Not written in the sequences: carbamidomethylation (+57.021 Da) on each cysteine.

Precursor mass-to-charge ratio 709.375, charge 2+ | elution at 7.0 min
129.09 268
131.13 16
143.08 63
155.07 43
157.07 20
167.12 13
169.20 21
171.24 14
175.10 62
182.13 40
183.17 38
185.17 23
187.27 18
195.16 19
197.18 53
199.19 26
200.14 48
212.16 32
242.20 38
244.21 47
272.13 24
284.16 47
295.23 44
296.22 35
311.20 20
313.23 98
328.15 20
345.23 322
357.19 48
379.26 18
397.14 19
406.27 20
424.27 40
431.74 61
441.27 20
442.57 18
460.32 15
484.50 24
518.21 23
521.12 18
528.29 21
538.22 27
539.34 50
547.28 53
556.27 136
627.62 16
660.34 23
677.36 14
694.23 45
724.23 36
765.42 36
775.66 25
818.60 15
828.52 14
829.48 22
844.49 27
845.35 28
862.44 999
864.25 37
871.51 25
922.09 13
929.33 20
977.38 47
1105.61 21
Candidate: KAIQDPAFSDGIR
Certainty: 0.99
Modified residues: none | Theoretical neutral mass: 1416.7361 Da | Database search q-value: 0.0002 | Residues whose order the peaks leave open: K1-A2, A7-F8, G11-I12
Peak assignments:
- y1-H2O, 157.07
- y1, 175.10
- b2-H2O, 182.13
- b2, 200.14
- b3-H2O, 295.23
- b3, 313.23
- y3-NH3, 328.15
- y3, 345.23
- b4-NH3, 424.27
- y8^2+, 431.74
- b4, 441.27
- y4, 460.32
- a5, 528.29
- b5-H2O, 538.22
- b5-NH3, 539.34
- y5, 547.28
- b5, 556.27
- y7, 765.42
- y8-H2O, 844.49
- y8-NH3, 845.35
- y8, 862.44
- b8, 871.51
- y9, 977.38
- y10, 1105.61

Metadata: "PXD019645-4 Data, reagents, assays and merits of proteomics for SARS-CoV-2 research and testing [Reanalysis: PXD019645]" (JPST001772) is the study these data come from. The sample was digested using trypsin. Acquired on Orbitrap Fusion Lumos. The fragment scans are low resolution (about ±0.5 m/z).